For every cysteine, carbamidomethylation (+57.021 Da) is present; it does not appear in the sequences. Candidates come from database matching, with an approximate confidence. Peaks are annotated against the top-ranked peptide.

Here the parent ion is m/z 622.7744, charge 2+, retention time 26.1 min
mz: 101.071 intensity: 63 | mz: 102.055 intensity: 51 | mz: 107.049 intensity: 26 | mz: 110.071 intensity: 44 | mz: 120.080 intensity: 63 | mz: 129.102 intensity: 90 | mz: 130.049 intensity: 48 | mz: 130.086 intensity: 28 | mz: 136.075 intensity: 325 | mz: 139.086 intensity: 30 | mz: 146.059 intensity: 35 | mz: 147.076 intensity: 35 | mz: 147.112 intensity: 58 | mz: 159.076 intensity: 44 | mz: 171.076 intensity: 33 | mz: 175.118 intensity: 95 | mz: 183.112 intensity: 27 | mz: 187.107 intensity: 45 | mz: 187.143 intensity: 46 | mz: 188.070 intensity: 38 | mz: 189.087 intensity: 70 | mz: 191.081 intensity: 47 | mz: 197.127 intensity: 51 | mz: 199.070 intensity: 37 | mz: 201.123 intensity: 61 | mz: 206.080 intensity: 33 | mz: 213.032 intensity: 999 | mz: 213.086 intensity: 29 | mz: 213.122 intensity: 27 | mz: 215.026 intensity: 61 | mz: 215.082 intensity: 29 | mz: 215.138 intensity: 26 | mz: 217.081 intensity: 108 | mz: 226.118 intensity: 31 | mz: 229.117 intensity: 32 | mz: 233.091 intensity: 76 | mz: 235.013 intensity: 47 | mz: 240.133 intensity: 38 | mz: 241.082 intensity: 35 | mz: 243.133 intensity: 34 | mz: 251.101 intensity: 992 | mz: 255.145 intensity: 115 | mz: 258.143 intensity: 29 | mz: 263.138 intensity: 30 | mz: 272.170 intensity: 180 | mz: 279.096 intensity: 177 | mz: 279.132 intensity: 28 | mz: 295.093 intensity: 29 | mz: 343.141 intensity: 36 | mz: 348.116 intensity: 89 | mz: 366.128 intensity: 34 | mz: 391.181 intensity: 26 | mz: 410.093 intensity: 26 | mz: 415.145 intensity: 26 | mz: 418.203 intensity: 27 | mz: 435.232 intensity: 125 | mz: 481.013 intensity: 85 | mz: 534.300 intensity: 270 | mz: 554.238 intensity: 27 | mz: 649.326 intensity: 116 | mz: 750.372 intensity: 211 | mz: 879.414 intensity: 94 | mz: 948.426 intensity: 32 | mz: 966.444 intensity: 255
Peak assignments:
175.118  y1
272.170  y2
435.232  y3
534.300  y4
649.326  y5
750.372  y6
879.414  y7
966.444  y8
279.096  b2
366.128  b3
255.145  y2-17
418.203  y3-17
348.116  b3-18
251.101  a2
189.087  int. SE-28
199.070  int. SE-18
217.081  int. SE
263.138  int. VY
102.055  imm E
136.075  imm Y
First choice: DYSETDVYPR [high]
Modified residues: none; Calculated mass: 1243.5357 Da; Matched intensity: 55%; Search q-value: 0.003; Source protein: Chorismate synthase (DASC09_001790, A0AAV5QDU5); Protein positions: 92-101; Precursor neutral mass: 1243.534 Da; Order taken from the database: D1-Y2

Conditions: Sample organism: Saccharomycopsis capsularis. Cells scraped from YPD agar; Preomics iST lysis, LysC/trypsin digestion, optional iST column fractionation; C18 nanoLC (60 min for fractions, 180 min for whole lysate) on Q Exactive, DDA top-12 HCD. Sample conditions: strain: CBS7262; material: cells; time: vegetative growth, 3 days; medium: YPD agar. The protease here was trypsin. MS/MS on Q Exactive, fragmentation by HCD.